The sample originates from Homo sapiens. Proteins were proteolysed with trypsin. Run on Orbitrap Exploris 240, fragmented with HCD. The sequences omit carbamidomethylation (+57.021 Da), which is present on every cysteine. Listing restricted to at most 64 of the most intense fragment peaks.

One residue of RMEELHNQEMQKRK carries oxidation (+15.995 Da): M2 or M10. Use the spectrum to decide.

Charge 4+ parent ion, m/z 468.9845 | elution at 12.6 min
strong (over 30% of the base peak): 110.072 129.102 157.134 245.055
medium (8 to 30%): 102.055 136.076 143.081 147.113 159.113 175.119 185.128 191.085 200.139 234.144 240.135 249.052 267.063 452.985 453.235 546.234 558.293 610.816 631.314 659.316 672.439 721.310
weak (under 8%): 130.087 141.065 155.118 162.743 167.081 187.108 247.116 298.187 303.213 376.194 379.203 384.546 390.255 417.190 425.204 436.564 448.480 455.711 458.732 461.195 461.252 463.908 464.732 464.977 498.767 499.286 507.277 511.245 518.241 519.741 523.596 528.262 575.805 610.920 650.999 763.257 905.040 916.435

Localized to M10: RMEELHNQEM[Oxidation]QKRK. Agreement with b7²⁺ at 455.711, b4 at 546.234 and b5 at 659.316 is found for M10 but not for M2.

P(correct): 99%
Annotated peaks: immonium E (102.055); immonium H (110.072); y1-H2O (129.102); y1-NH3 (130.087); y1 (147.113); y2 (303.213); b3 (417.190); parent-CH4SO⁴⁺ (452.985); parent-CH4SO⁴⁺ 13C (453.235); b7²⁺ (455.711); a4 (518.241); b8²⁺ (519.741); b4 (546.234); b5 (659.316)